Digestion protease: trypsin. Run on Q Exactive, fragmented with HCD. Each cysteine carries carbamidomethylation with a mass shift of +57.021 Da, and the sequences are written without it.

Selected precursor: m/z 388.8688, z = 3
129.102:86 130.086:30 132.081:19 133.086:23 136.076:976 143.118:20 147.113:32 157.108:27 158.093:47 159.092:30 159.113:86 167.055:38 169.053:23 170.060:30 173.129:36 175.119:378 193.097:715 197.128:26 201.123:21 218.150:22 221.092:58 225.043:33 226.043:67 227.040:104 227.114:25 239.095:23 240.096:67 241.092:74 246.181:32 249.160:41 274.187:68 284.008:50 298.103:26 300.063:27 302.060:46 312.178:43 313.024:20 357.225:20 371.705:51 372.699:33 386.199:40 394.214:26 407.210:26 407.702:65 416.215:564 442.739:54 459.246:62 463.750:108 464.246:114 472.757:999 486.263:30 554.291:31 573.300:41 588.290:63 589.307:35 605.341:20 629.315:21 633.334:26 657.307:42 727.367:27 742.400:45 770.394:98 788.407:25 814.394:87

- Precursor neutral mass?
  In daltons, 1163.585, from (m/z − 1.00728) × 3.

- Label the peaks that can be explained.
  175.12 is y1 +R; 312.18 is y2 +H; 459.25 is y3 +F; 588.29 is y4 +E; 372.70 is y5++ +R; 416.22 is y6++ +S; 472.76 is y7++ +I; 554.29 is y8++ +Y; 221.09 is b2 +GY; 157.11 is y1-H2O; 158.09 is y1-NH3; 727.37 is y5-NH3; 814.39 is y6-NH3; 407.21 is y6-H2O++; 407.70 is y6-NH3++; 463.75 is y7-H2O++; 464.25 is y7-NH3++; 193.10 is a2; 173.13 is internal IS-CO; 201.12 is internal IS; 357.23 is internal ISR; 136.08 is immonium Y

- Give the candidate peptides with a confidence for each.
    GYISREFHR [99%]

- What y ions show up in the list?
  y1, y2, y3, y4, y5, y6, y7 and y8.

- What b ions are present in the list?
  b2.

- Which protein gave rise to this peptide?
  Alpha-crystallin A chain (CRYAA, P02489), residues 108 to 116.

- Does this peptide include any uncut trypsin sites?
  1 missed: after R5.